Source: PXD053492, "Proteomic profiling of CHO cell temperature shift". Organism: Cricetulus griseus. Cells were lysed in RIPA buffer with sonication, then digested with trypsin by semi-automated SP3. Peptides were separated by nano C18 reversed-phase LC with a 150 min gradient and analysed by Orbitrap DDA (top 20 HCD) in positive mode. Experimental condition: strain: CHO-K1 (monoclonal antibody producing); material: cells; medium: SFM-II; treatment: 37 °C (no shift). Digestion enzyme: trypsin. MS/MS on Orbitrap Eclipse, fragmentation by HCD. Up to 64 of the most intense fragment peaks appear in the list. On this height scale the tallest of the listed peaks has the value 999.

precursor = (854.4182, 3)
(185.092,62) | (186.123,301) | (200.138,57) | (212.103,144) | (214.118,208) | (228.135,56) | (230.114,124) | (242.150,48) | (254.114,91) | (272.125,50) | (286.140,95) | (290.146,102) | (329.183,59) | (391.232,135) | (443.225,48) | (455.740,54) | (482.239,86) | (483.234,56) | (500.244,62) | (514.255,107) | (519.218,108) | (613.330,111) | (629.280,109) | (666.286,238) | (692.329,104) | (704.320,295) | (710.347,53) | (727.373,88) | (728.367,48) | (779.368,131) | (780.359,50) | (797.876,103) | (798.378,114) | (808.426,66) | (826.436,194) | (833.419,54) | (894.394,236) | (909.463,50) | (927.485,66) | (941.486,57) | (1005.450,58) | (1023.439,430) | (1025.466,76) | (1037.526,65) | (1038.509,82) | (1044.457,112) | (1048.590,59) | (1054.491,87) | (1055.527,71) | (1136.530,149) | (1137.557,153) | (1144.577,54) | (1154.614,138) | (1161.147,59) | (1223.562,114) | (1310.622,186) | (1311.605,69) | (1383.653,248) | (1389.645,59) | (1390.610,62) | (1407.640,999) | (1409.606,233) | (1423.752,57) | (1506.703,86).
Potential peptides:
* NVNTALNVTQVPSSIEDIFNDDR (99%)
Mods: none; Chemical formula: C108H173N31O41; Monoisotopic mass: 2560.2405 Da; Mass error: -3.0 ppm; Share of listed intensity explained: 66%; Backbone bonds with an ion: 16 of 22
Fragment matches: 185.092 = internal-PS, 186.123 = a2, 200.138 = internal-LN-28, 212.103 = internal-TQ-18, 214.118 = b2, 228.135 = internal-LN, 230.114 = internal-TQ, 254.114 = internal-PSS-18, 272.125 = internal-PSS, 290.146 = y2, 329.183 = internal-VTQ, 443.225 = internal-NVTQ, 482.239 = b5-18, 500.244 = b5, 519.218 = y4, 613.330 = b6, 629.280 = internal-PSSIED, 666.286 = y5, 704.320 = y12^2, 710.347 = b7-17, 727.373 = b7, 779.368 = y6, 808.426 = b8-18, 826.436 = b8, 894.394 = y7, 927.485 = b9, 1023.439 = y8, 1037.526 = b10-18, 1038.509 = b10-17, 1136.530 = y9, 1154.614 = b11, 1223.562 = y10, 1390.610 = y12-17, 1407.640 = y12, 1506.703 = y13